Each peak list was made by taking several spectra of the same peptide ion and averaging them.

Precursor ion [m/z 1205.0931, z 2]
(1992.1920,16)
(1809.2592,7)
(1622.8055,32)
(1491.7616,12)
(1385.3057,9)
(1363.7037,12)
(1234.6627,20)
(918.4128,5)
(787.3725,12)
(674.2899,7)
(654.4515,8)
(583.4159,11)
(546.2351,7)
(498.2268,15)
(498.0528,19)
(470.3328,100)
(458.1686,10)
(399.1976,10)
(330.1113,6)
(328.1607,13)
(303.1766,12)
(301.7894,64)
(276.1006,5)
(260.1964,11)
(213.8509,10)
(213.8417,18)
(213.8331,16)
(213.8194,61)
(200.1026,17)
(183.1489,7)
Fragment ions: y2 260.1964, y4 470.3328, y5 583.4159, y6 654.4515, y11 1234.6627, y12 1363.7037, y13 1491.7616, y14 1622.8055, b2 200.1026, b3 328.1607, b4 399.1976, b5 546.2351, b6 674.2899, b7 787.3725, b8 918.4128, internal M[+15.9949]Q 276.1006
What it could be:
  AQQAM[+15.9949]QLMQESNYTDALPLLK (0.99)
PTMs: oxidation on M5
Theoretical neutral mass: 2408.1716 Da
Intensity explained: 51%
From protein: Chaperedoxin (cnoX, P77395)
Location: 118-138
Residues whose order the peaks leave open: A1-Q2, S11-D15, P18-L19, L20-K21

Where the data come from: The material is from Escherichia coli. Fragmented using HCD.